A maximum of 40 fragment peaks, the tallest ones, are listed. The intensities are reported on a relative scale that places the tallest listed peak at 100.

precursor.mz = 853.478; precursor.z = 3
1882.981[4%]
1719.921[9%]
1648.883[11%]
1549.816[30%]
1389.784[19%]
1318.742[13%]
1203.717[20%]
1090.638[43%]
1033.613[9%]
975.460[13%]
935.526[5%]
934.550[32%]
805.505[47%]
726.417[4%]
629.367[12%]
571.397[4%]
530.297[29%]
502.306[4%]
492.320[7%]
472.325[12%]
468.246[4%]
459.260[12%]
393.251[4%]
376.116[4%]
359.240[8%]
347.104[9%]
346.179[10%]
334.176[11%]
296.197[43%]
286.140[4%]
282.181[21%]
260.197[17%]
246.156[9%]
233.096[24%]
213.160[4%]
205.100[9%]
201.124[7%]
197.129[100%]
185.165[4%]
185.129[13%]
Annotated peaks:
y2 +AR: 246.156
y3 +L: 359.240
y4 +L: 472.325
y5 +V: 571.397
y7 +PH: 805.505
y8 +E: 934.550
y9 +V: 1033.613
y10 +G: 1090.638
y11 +L: 1203.717
y12 +D: 1318.742
y13 +A: 1389.784
y14 +C[+57.0215]: 1549.816
y15 +V: 1648.883
y16 +A: 1719.921
y17 +Y: 1882.981
b2 +AI: 185.129
b3 +P: 282.181
y8-NH3++: 459.260
internal VL-CO: 185.165
internal PV: 197.129
internal VL: 213.160
internal DLG: 286.140
internal VPV: 296.197
internal VYA: 334.176
internal C[+57.0215]AD: 347.104
internal PVPV: 393.251
internal PVPVV: 492.320
internal PVVYA: 530.297
internal PVVYAV: 629.367
Ranking: {"AIPVPVVYAVC[+57.0215]ADLGVEPHVLLAR": "99%"}
Modifications: carbamidomethylation on C11; Formula: C118H192N30O31S; Matched intensity: 85%; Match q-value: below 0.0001

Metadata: Sample from Microbacterium sp. The sample: strain: HG3. Protein cleavage by trypsin. Data acquired on Q Exactive HF.